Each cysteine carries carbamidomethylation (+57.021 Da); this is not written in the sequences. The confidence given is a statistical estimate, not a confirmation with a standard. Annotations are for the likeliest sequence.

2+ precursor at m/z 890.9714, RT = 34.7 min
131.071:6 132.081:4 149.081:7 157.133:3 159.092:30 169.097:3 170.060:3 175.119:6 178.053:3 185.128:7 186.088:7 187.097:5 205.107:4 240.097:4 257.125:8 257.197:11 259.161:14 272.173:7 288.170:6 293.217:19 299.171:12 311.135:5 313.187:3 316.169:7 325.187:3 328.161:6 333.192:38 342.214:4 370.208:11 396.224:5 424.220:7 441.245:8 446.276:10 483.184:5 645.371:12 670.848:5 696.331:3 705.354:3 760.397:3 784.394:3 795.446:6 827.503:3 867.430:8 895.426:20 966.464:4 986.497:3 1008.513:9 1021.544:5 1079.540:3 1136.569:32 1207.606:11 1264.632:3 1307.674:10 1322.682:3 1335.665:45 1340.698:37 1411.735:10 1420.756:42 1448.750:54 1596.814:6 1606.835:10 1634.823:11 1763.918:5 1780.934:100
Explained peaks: y2 (333.192); y3 (446.276); y5 (645.371); y6 (760.397); y8 (986.497); y11 (1340.698); y11++ (670.848); y12 (1411.735); y14 (1596.814); b2 (185.128); b3 (299.171); b4 (370.208); b5 (441.245); b8 (795.446); b10 (1021.544); b11 (1136.569); b12 (1207.606); b13 (1335.665); b14 (1448.750); b15 (1634.823); y2-NH3 (316.169); y11-H2O (1322.682); b5-NH3 (424.220); a2 (157.133); a4 (342.214); a13 (1307.674); a14 (1420.756); a15 (1606.835); parent (1780.934); internal-AP (169.097); internal-AN (186.088); internal-ANA (257.125); internal-AQL (313.187); internal-ANAA (328.161); internal-PTRPED (696.331); immonium W (159.092)
Putative peptide: LANAAPTRPEDAQLWK
Chance of being right: 99%
Formula: C79H125N23O24
Mass error: +0.8 ppm
Matched intensity: 76%
Cleavages seen: 11 of 15
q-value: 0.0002
From protein: GYF domain-containing protein (LOC112289848, A0A2K1LBS8)
Location: 117-132
Observed mass: 1779.928 Da
Residues whose order the peaks leave open: L1-A2, P6-R8, P9-E10

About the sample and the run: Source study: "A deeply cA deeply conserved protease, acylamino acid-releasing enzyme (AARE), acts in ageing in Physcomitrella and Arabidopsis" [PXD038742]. The sample: organism: Physcomitrella patens. Enzymatic digestion was performed using trypsin. The measurements were made on Q Exactive.